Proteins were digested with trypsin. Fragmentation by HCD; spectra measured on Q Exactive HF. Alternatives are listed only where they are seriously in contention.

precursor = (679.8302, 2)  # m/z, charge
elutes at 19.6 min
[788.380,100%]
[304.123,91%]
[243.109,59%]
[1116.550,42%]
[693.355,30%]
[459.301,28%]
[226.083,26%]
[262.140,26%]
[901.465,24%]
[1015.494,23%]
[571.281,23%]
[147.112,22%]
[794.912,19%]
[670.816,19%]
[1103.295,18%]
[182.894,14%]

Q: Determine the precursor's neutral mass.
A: Taking the proton mass 1.00728 off the m/z and then multiplying by 2 gives 1357.646 Da.

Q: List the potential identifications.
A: NQTNLPTDNVDK
Certainty: 99%

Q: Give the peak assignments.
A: y1+ at 147.11, b2-NH3+ at 226.08, b2+ at 243.11, y2+ at 262.14, b5+ at 571.28, precursor-H2O++ at 670.82, y7+ at 788.38, y8+ at 901.47, y9+ at 1015.49, y10+ at 1116.55

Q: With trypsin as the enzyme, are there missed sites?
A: Count: 0.

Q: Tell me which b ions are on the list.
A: b2 and b5.

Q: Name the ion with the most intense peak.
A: mz=788.380; ion=y7+; description=the last 7 residues (PTDNVDK), charge 1+

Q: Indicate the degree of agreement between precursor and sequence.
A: The calculated value is m/z 679.8310, and the resulting error is -1.1 ppm.